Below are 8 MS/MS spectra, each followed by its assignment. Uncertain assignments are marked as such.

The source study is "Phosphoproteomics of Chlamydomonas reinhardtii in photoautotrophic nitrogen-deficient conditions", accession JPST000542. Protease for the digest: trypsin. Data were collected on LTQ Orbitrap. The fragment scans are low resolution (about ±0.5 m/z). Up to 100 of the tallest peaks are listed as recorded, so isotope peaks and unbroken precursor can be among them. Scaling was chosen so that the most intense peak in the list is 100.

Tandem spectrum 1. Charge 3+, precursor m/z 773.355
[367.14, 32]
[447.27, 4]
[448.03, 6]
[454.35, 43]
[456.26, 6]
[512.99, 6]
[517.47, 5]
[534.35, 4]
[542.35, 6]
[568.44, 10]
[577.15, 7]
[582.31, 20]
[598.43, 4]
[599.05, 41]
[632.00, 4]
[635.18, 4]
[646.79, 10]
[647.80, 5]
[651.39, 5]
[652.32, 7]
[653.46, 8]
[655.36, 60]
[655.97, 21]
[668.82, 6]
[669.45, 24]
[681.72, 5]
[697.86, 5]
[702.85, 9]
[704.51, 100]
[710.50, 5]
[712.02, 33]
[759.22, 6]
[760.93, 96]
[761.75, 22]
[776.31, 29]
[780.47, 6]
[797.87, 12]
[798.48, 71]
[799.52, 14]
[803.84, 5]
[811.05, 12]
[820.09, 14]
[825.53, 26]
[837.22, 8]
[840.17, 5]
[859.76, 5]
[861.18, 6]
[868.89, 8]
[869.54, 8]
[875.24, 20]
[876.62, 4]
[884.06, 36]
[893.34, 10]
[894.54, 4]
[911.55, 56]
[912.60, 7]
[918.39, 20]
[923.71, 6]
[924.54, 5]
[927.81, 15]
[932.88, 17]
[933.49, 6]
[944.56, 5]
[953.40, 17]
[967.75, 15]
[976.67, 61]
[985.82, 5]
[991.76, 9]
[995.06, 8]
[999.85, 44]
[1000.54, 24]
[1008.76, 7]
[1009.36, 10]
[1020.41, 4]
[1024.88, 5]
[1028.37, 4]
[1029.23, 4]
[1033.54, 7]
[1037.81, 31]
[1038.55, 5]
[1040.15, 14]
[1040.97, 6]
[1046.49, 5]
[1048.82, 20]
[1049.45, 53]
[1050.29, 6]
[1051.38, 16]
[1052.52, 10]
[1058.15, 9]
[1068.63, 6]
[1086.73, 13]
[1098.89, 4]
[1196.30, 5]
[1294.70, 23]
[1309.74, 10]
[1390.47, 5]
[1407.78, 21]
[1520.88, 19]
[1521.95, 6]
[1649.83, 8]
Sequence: [Acetyl]-S[Phospho]DGRLDATLDQLIESQSYGK
Estimated confidence: strong
Alternative assignments: [Acetyl]-SDGRLDAT[Phospho]LDQLIESQSYGK, very weak
The doubt is over which residue is modified.
Calculated monoisotopic mass: 2317.0475 Da
Intensity explained: 61%
Peaks accounted for (first sequence): 367.14 is y3; 454.35 is y4; 512.99 is y9++; 577.15 is y10++; 582.31 is y5; 599.05 is b11-H3PO4++; 646.79 is y17+++; 655.36 is b12-H3PO4++; 669.45 is y6; 704.51 is b12++; 712.02 is b13-H3PO4++; 760.93 is b13++; 780.47 is y7-H2O; 798.48 is y7; 799.52 is y7 isotope; 820.09 is b15-H3PO4++; 825.53 is b14++ or y15-H2O++; 884.06 is b16-H3PO4++; 911.55 is y8; 912.60 is y8 isotope; 927.81 is b17-H3PO4++; 932.88 is b16++; 967.75 is b17-H2O++; 976.67 is b17++; 1009.36 is b18-H3PO4++; 1033.54 is b9-H2O; 1037.81 is b19-H3PO4++; 1058.15 is b18++; 1068.63 is b10-H3PO4; 1086.73 is b19++; 1294.70 is b11; 1309.74 is b12-H3PO4; 1407.78 is b12; 1520.88 is b13; 1521.95 is b13 isotope; 1649.83 is b14

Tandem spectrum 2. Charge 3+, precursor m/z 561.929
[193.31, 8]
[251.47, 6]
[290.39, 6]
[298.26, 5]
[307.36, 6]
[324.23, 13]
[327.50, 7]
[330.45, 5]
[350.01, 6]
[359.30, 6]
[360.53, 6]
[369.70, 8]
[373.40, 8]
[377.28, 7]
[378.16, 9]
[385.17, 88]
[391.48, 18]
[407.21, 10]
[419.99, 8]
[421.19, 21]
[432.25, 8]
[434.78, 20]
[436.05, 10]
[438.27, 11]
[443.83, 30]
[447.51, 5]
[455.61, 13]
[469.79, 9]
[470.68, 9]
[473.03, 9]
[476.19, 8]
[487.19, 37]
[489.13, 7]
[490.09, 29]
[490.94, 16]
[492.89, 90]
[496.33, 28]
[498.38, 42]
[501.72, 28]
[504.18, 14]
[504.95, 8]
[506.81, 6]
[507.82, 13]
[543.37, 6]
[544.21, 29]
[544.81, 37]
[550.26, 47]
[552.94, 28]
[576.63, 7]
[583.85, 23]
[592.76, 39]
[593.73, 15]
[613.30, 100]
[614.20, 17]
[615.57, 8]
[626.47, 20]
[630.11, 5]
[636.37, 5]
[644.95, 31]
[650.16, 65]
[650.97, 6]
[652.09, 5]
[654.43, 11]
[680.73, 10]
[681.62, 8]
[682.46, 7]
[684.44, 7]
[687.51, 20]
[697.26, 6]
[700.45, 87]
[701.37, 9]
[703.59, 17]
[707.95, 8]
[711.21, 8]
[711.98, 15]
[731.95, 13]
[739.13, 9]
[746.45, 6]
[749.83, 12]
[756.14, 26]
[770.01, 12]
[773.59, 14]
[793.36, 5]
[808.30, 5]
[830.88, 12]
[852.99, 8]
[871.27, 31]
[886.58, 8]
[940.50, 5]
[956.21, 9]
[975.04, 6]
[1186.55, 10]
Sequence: M[Oxidation]NNLS[Phospho]TNLSDLPLR
Estimated confidence: strong
Alternative assignments: M[Oxidation]NNLST[Phospho]NLSDLPLR, very weak
The doubt is over which residue is modified.
Calculated monoisotopic mass: 1682.7699 Da
Intensity explained: 45%
Peaks accounted for (first sequence): 193.31 is y3++; 307.36 is y5++; 385.17 is y3; 407.21 is y7++; 436.05 is b7++; 443.83 is b8-H3PO4++; 487.19 is b9-H3PO4++; 489.13 is b4; 492.89 is b8++; 498.38 is y4; 544.81 is b10-H3PO4++; 613.30 is y5; 614.20 is y5 isotope; 650.16 is b11++; 700.45 is y6; 701.37 is y6 isotope; 711.98 is y12++; 739.13 is b6-H2O; 746.45 is b13-H2O++; 871.27 is b7; 1186.55 is b10

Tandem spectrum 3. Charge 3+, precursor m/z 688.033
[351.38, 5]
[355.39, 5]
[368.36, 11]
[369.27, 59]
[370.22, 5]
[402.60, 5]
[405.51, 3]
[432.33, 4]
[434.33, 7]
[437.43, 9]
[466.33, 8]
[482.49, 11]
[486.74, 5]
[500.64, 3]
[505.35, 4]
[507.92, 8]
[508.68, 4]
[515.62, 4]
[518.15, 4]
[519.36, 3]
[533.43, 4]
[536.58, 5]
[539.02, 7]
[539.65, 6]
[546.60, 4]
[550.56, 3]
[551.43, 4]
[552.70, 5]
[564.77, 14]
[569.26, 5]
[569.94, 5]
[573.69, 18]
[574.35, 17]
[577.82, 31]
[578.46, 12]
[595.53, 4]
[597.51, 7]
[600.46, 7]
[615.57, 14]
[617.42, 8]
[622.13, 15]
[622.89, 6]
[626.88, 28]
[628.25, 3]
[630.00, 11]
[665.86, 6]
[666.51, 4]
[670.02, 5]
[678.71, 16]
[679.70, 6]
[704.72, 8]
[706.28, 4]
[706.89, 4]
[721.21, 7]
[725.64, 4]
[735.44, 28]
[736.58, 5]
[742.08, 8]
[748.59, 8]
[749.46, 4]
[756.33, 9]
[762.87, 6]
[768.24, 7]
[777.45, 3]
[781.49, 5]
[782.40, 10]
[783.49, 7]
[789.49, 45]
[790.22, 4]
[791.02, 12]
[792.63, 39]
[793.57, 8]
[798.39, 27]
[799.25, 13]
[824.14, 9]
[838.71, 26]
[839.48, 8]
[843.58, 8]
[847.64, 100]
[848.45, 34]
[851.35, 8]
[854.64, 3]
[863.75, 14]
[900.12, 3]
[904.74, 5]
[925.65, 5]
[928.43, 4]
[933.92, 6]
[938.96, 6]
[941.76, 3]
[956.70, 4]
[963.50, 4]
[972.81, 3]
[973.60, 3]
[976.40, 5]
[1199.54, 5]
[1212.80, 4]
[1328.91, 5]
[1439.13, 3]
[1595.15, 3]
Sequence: TS[Phospho]IHAGTPVIAAAGPVGLPPR
Estimated confidence: weak
Alternative assignments: TSIHAGT[Phospho]PVIAAAGPVGLPPR, very weak; T[Phospho]SIHAGTPVIAAAGPVGLPPR, very weak
The doubt is over which residue is modified.
Peaks accounted for (first sequence): 351.38 is y3-H2O; 368.36 is y7++; 369.27 is y3; 370.22 is y3 isotope; 482.49 is y4; 564.77 is b11++; 615.57 is b14-H3PO4++; 626.88 is b13-H2O++; 735.44 is y7; 736.58 is y7 isotope; 742.08 is b17-H3PO4++; 748.59 is b7; 749.46 is b7 isotope; 791.02 is b17++; 792.63 is y8; 793.57 is y8 isotope; 798.39 is b18-H3PO4++; 838.71 is b18-H2O++; 847.64 is b18++; 863.75 is y9

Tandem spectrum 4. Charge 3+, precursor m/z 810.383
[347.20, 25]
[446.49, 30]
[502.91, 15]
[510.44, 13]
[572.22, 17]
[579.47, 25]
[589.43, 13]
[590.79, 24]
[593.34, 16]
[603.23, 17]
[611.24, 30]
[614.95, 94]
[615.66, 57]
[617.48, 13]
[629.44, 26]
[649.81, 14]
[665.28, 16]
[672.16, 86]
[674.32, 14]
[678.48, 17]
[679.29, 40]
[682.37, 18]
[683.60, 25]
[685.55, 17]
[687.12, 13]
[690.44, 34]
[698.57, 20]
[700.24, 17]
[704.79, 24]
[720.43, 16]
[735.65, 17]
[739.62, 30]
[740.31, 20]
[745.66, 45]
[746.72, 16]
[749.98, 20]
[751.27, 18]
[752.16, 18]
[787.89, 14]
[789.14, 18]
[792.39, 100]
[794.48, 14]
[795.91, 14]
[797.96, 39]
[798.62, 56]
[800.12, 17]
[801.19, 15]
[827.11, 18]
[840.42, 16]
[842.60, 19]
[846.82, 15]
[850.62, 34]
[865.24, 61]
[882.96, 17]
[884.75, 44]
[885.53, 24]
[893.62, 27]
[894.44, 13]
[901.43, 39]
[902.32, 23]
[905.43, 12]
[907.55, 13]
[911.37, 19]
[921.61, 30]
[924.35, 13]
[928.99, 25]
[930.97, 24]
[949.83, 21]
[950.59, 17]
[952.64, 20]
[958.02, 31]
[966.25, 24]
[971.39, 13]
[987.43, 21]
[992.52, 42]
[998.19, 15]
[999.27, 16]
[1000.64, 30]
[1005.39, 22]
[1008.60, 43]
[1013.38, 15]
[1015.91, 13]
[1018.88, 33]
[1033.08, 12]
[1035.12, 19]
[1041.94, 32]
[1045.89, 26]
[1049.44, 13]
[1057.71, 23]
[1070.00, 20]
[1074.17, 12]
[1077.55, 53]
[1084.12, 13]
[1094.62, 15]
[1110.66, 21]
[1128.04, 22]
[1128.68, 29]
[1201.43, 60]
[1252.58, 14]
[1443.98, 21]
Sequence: SVSQLNASDGQNPILT[Phospho]DYVATR
Estimated confidence: moderate
Alternative assignments: SVSQLNASDGQNPILTDY[Phospho]VATR, very weak
The doubt is over which residue is modified.
Peaks accounted for (first sequence): 347.20 is y3; 446.49 is y4; 614.95 is y10++; 629.44 is b6; 672.16 is y11++; 905.43 is y7; 911.37 is b17++; 958.02 is y17++; 992.52 is b18++; 1018.88 is y8; 1041.94 is b19++; 1077.55 is b20++

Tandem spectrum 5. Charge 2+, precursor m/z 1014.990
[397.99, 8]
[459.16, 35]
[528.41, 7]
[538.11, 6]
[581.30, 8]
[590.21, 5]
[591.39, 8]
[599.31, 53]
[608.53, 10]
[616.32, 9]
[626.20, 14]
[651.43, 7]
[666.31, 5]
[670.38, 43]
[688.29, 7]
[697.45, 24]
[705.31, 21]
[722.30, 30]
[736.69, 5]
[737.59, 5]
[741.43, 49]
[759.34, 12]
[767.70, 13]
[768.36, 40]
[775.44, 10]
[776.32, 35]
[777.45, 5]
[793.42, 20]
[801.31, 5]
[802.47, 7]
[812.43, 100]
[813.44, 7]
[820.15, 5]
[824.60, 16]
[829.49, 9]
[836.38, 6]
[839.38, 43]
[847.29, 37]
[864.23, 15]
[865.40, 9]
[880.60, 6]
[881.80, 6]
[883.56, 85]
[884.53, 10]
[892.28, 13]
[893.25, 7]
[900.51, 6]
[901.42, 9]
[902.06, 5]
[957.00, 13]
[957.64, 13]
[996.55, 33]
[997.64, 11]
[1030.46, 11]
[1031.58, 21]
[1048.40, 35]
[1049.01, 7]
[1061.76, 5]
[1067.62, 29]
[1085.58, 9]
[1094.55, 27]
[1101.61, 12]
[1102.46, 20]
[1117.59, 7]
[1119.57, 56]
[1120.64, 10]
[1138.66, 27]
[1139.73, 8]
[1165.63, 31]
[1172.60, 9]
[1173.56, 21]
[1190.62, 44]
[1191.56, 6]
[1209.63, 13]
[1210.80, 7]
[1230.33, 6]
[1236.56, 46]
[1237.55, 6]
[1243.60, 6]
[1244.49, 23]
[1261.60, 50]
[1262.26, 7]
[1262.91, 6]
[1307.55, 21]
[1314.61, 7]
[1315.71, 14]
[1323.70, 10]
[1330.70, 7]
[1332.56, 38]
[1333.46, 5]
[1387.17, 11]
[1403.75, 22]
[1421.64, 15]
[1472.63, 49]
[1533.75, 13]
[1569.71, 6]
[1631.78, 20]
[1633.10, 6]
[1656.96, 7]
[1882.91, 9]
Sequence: APDNPLNAAALAAAAAS[Phospho]PSGAK
Estimated confidence: strong
Calculated monoisotopic mass: 2027.9677 Da
Intensity explained: 83%
Peaks accounted for: 459.16 is y5; 528.41 is y6-H3PO4; 590.21 is b6-H2O; 591.39 is b6-NH3; 599.31 is y7-H3PO4; 626.20 is y6; 670.38 is y8-H3PO4; 697.45 is y7; 705.31 is b7-NH3; 722.30 is b7; 741.43 is y9-H3PO4; 767.70 is y18-H3PO4++ or y17++; 768.36 is y8; 775.44 is b8-H2O; 776.32 is b8-NH3; 777.45 is b8-NH3 isotope; 793.42 is b8; 812.43 is y10-H3PO4; 813.44 is y10-H3PO4 isotope; 824.60 is y19-H3PO4++; 836.38 is a9; 839.38 is y9; 847.29 is b9-NH3; 883.56 is y11-H3PO4; 884.53 is y11-H3PO4 isotope; 996.55 is y12-H3PO4; 997.64 is y12-H3PO4 isotope; 1030.46 is b11-H2O; 1031.58 is b11-NH3; 1048.40 is b11; 1067.62 is y13-H3PO4; 1094.55 is y12; 1101.61 is b12-H2O; 1102.46 is b12-NH3; 1119.57 is b12; 1120.64 is b12 isotope; 1138.66 is y14-H3PO4; 1139.73 is y14-H3PO4 isotope; 1165.63 is y13; 1172.60 is b13-H2O; 1173.56 is b13-NH3; 1190.62 is b13; 1191.56 is b13 isotope; 1209.63 is y15-H3PO4; 1210.80 is y15-H3PO4 isotope; 1236.56 is y14; 1237.55 is y14 isotope; 1243.60 is b14-H2O; 1261.60 is b14; 1307.55 is y15; 1314.61 is b15-H2O; 1315.71 is b15-NH3; 1323.70 is y16-H3PO4; 1332.56 is b15; 1333.46 is b15 isotope; 1403.75 is b16; 1421.64 is y16; 1472.63 is b17-H3PO4; 1533.75 is y18-H3PO4; 1569.71 is b18-H3PO4; 1631.78 is y18; 1656.96 is b19-H3PO4; 1882.91 is b21

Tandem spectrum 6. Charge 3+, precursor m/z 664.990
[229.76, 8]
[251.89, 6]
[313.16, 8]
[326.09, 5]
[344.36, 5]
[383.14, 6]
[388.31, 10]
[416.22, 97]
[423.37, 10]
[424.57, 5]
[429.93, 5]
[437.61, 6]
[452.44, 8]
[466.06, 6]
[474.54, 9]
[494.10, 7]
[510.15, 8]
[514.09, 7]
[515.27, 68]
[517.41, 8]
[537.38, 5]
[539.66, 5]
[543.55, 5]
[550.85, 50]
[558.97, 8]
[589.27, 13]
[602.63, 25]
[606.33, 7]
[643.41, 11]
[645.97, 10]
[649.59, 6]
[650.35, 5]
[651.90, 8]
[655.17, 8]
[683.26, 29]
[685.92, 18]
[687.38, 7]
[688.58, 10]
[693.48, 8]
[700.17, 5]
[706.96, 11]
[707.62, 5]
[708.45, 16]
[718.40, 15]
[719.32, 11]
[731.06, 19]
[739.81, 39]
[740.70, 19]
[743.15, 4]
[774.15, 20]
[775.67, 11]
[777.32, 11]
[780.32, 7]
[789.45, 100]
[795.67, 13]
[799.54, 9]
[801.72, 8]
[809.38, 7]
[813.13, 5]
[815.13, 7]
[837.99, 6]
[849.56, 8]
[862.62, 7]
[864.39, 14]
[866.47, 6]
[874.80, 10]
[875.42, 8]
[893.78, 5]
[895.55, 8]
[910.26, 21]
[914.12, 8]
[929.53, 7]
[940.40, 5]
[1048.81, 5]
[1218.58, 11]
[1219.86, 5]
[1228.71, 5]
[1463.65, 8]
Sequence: QVS[Phospho]WSPGAPEVFLVPGSR
Estimated confidence: weak
Alternative assignments: QVSWS[Phospho]PGAPEVFLVPGSR, weak
The doubt is over which residue is modified.
Peaks accounted for (first sequence): 388.31 is y7++; 416.22 is y4; 515.27 is y5; 550.85 is y10++; 683.26 is b12++; 706.96 is y14++; 731.06 is b13-H2O++; 739.81 is b13++; 775.67 is y7; 789.45 is b14++; 837.99 is b15++; 866.47 is b16++; 910.26 is b17++; 1218.58 is b11; 1228.71 is y12

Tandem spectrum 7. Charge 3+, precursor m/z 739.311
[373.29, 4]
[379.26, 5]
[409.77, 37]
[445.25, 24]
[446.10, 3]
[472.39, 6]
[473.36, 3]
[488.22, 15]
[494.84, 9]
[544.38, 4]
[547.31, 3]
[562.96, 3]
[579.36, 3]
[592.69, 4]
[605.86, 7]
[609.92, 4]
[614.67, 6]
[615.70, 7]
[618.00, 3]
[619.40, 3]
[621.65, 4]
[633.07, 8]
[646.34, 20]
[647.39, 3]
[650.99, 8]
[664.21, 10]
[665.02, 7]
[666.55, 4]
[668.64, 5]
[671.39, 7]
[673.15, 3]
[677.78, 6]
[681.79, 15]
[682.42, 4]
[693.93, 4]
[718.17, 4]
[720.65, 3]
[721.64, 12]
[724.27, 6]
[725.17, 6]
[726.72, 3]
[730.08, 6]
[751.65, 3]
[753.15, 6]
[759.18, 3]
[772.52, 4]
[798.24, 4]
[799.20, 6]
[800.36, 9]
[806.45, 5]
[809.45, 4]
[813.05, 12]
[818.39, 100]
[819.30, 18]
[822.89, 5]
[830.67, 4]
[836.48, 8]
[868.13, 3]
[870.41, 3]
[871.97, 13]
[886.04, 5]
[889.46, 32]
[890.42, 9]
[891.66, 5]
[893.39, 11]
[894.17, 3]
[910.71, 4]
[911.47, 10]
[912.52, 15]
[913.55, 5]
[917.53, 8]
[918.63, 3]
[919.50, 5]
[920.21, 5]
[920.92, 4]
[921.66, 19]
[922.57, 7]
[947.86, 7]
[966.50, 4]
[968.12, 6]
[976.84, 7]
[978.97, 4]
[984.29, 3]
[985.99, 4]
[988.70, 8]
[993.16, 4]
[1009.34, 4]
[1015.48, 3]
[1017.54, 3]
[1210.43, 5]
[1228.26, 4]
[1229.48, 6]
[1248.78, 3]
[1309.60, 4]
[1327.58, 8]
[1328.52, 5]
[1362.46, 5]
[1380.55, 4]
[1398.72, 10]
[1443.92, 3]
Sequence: TYT[Phospho]FC[Carbamidomethyl]GTPGYVAPENVM[Oxidation]GR
Estimated confidence: weak
Alternative assignments: TYTFC[Carbamidomethyl]GT[Phospho]PGYVAPENVM[Oxidation]GR, very weak; T[Phospho]YTFC[Carbamidomethyl]GTPGYVAPENVM[Oxidation]GR, very weak; TY[Phospho]TFC[Carbamidomethyl]GTPGYVAPENVM[Oxidation]GR, very weak
The doubt is over which residue is modified.
Peaks accounted for (first sequence): 379.26 is y3; 409.77 is y7++; 445.25 is y8++; 494.84 is y9++; 650.99 is b12-H3PO4++; 664.21 is b11++; 721.64 is y6; 818.39 is y7; 819.30 is y7 isotope; 889.46 is y8; 890.42 is y8 isotope; 893.39 is b7-H2O; 911.47 is b7; 988.70 is y9; 1327.58 is b11; 1328.52 is b11 isotope; 1398.72 is b12

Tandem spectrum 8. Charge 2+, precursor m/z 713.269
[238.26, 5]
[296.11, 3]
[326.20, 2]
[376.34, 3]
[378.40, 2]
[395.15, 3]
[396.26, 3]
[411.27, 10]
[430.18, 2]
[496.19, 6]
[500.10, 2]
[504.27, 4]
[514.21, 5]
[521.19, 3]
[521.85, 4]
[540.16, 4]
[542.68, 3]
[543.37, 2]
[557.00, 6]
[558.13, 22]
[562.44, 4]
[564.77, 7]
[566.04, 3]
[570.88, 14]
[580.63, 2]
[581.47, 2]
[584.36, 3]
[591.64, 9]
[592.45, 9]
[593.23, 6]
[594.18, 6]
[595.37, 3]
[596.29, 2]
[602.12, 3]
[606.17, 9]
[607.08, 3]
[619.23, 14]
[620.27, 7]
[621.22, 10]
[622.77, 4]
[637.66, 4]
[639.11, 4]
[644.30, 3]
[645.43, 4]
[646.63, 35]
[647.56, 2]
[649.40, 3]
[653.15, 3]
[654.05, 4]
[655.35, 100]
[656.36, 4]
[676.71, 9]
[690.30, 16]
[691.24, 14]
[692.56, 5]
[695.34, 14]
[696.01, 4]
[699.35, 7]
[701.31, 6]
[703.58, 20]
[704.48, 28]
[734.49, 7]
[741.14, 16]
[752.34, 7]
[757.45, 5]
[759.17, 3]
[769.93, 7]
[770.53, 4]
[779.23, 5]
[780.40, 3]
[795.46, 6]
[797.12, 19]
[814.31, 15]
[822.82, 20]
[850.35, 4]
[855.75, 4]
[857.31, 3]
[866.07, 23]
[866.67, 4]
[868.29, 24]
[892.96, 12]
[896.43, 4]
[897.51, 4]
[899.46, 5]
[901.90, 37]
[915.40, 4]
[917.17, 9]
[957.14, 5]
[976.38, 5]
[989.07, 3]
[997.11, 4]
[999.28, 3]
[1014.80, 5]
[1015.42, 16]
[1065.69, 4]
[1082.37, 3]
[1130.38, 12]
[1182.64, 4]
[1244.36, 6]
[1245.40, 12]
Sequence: AAGGSS[Phospho]TGGAAFDNY
Estimated confidence: weak
Alternative assignments: AAGGS[Phospho]STGGAAFDNY, weak; AAGGSST[Phospho]GGAAFDNY, very weak
The doubt is over which residue is modified.
Peaks accounted for (first sequence): 296.11 is y2; 326.20 is b5-H2O; 411.27 is y3; 514.21 is b7-H3PO4; 540.16 is y4-H2O; 558.13 is y4; 594.18 is b7-H2O; 595.37 is b7-H2O isotope; 699.35 is b10-H3PO4; 704.48 is precursor-H2O++; 779.23 is b10-H2O; 780.40 is b10-H2O isotope; 797.12 is b10; 814.31 is y8; 850.35 is b11-H2O; 868.29 is b11; 915.40 is y9; 1015.42 is b12; 1082.37 is y10; 1130.38 is b13; 1244.36 is b14